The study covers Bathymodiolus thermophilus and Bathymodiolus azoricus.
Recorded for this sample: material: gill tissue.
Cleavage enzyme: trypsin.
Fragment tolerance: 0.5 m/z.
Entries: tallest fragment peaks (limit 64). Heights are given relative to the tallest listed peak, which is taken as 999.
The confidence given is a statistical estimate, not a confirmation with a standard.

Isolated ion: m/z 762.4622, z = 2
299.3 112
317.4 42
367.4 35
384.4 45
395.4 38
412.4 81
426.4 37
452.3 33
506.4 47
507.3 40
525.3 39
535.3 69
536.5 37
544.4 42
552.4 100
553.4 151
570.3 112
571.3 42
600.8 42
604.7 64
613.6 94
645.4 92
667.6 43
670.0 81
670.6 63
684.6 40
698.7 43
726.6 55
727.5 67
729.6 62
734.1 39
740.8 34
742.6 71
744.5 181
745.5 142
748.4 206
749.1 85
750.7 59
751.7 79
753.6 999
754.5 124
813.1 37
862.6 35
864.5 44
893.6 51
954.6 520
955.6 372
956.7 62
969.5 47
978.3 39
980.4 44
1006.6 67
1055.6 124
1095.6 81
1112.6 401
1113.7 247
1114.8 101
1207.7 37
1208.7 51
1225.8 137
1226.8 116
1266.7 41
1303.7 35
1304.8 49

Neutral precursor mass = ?
1522.910 Da. Working: subtract the proton mass 1.00728 from the m/z, then multiply by 2.

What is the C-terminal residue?
K (lysine).

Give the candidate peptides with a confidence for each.
ANIIGTPVLTNLLGK
ID confidence: confident

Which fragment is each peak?
b3 or y3-H2O 299.3 | b4 or y4-H2O 412.4 | b5-NH3 452.3 | y5 544.4 | b6-H2O 552.4 | b6-NH3 553.4 | b6 570.3 | b6 13C 571.3 | y12++ 613.6 | y6 645.4 | y13++ 670.0 | b8-H2O 748.4 | parent-H2O++ 753.6 | b9-NH3 862.6 | y9 954.6 | y9 13C 955.6 | y10 1055.6 | y11-NH3 1095.6 | y11 1112.6 | y11 13C 1113.7 | y12-NH3 1208.7 | y12 1225.8 | y12 13C 1226.8 | b13-NH3 1303.7